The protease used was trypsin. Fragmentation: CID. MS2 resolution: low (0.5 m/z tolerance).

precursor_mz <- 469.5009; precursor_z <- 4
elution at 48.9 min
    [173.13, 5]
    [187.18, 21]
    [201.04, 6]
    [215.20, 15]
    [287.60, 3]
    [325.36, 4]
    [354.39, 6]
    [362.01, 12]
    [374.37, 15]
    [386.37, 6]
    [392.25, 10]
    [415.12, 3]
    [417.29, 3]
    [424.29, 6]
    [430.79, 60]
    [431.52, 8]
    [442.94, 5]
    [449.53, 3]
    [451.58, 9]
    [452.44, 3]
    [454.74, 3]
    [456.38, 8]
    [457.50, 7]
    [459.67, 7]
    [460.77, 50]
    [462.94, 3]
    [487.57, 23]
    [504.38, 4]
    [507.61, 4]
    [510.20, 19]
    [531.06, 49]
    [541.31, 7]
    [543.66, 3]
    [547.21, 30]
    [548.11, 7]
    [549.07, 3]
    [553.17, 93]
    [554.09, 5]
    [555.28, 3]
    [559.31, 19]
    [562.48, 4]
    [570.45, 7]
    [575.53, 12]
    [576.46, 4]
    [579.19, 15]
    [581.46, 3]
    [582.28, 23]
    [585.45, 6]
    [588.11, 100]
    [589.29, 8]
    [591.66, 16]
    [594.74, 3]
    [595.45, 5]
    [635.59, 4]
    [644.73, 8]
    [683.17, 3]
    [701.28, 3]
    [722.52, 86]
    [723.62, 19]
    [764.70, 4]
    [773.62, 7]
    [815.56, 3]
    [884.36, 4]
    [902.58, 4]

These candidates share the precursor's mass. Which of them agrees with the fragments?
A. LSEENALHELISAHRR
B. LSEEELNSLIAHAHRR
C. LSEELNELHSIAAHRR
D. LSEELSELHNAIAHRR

B, sequence LSEEELNSLIAHAHRR. Matches among the b and y ions: 6 for A, 17 for B, 12 for C and 10 for D.

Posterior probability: 99%
Explained peaks:
| m/z | ion |
|---|---|
| 173.13 | a2 |
| 201.04 | b2 |
| 374.37 | y6(2+) |
| 392.25 | y10(3+) |
| 430.79 | y7(2+) |
| 451.58 | b8(2+) |
| 487.57 | y8(2+) |
| 531.06 | y9(2+) |
| 559.31 | y14(3+) |
| 644.73 | y11(2+) |
| 701.28 | b6 |
| 815.56 | b7 |
| 902.58 | b8 |